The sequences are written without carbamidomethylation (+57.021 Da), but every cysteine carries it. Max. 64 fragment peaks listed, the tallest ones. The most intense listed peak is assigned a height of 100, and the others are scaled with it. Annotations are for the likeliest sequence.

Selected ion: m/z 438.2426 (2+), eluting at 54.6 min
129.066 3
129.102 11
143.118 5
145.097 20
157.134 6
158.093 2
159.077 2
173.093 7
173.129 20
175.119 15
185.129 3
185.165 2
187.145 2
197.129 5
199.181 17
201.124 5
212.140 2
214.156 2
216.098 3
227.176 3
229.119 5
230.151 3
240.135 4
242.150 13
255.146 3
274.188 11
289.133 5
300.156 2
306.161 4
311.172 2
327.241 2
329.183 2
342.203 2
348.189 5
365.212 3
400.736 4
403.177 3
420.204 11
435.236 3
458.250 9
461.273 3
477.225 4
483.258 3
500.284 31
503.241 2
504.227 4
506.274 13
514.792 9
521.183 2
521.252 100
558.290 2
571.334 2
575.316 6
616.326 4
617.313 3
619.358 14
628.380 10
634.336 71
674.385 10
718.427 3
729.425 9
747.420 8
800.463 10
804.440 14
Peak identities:
129.066: b2+
158.093: y1-NH3+
175.119: y1+
199.181: internal-LI-CO
214.156: a3+
216.098: internal-TN
227.176: internal-LI
242.150: b3+
289.133: y2-NH3+
306.161: y2+
311.172: internal-ITN-H2O
329.183: internal-ITN
365.212: y6-H2O++
403.177: y3-NH3+
420.204: y3+
503.241: y4-H2O+
504.227: y4-NH3+
521.252: y4+
616.326: y5-H2O+
617.313: y5-NH3+
634.336: y5+
747.420: y6+
804.440: y7+
Best candidate: AGLITNMR - 99%
PTMs: none; Chemical formula: C36H66N12O11S; Cleavages seen: 7 of 7; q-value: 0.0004; Protein match: Conserved protein (Rv0760c, I6WZD7); Residues: 118-125; Organism: Mycobacterium tuberculosis; Stretches of unproven order: none
Probably mixed in: TAILDATKPEVR (3+, m/z 438.59): b2+ 173.093, y2+ 274.188, y4+ 500.284, y5+ 628.380, y6+ 729.425, y7+ 800.463

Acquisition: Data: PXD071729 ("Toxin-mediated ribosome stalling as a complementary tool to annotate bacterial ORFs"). The sample originates from Mycobacterium tuberculosis H37Rv. The peptides result from digestion with trypsin. Data were collected on Orbitrap Eclipse.